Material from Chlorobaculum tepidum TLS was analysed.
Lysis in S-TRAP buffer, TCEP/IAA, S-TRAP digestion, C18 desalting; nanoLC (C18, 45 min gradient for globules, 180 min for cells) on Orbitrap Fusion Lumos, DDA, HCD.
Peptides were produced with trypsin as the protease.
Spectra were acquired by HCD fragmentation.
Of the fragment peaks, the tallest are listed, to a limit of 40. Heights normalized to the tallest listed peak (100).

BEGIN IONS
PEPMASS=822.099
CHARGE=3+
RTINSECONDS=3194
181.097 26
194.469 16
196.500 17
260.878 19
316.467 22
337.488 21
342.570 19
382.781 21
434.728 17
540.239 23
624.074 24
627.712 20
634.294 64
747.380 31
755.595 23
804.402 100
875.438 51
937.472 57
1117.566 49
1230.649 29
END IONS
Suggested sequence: AAAPAQGDAALPTVIELAGIGESWR
Assignment confidence: probable
Modified residues: none; Formula: C109H174N30O35; Explained intensity: 62%; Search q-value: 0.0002; Neutral mass: 2463.275 Da; Residues whose order the peaks leave open: A1-L11, P12-V14, E16-L17, G21-R25
Fragment matches:
540.24	int PAQGDA
634.29	y5
747.38	y6
804.40	y7
875.44	y8
937.47	b11
1117.57	y10
1230.65	y11